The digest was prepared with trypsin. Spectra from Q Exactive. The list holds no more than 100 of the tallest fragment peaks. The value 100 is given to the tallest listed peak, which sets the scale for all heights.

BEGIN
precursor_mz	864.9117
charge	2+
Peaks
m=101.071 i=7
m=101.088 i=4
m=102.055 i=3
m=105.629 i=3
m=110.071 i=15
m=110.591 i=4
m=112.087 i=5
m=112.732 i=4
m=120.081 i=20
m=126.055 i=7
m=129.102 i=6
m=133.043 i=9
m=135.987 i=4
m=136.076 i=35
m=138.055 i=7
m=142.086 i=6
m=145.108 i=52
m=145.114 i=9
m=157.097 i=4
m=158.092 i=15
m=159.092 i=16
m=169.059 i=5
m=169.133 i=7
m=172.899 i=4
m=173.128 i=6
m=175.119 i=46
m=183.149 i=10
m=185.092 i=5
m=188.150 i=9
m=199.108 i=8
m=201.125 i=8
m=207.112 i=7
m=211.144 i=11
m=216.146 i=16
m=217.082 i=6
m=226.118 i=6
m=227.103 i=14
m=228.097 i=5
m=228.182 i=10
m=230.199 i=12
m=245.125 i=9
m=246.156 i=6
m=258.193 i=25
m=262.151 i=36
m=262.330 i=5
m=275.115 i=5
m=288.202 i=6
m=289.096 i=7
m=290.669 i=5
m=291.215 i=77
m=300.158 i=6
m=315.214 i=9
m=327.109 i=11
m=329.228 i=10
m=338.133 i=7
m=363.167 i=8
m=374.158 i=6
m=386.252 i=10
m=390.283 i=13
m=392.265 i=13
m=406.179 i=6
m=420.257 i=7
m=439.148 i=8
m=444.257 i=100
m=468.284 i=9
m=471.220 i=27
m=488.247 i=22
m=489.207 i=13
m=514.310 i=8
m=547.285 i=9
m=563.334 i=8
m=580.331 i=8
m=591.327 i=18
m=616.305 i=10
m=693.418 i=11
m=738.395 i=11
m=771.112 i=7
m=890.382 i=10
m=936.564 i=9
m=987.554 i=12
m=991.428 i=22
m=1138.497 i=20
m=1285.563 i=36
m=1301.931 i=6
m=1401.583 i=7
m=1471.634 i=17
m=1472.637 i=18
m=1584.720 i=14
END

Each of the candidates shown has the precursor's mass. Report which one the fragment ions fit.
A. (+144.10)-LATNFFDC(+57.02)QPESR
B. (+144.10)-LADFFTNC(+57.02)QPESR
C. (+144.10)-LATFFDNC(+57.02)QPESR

B, namely (+144.10)-LADFFTNC(+57.02)QPESR. Ion types: b and y; matched: 7 for A, 14 for B and 8 for C.

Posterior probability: 99%
Peaks accounted for: immonium Q (101.07) | immonium E (102.06) | immonium R-NH3 (112.09) | immonium F (120.08) | immonium C(cam) (133.04) | whole tag (145.11) | y1-NH3 (158.09) | y1 (175.12) | internal-PE-CO (199.11) | internal-ES (217.08) | internal-QP (226.12) | internal-PE (227.10) | a1 (230.20) | y2-NH3 (245.13) | b1 (258.19) | y2 (262.15) | internal-C(+57.02)Q (289.10) | b2 (329.23) | internal-FTN (363.17) | b3 (444.26) | y4-NH3 (471.22) | y4 (488.25) | a4 (563.33) | b4 (591.33) | y5 (616.31) | b5 (738.40) | y7 (890.38) | y8 (991.43) | y9 (1138.50) | y10 (1285.56) | y12 (1471.63) | y12 isotope (1472.64)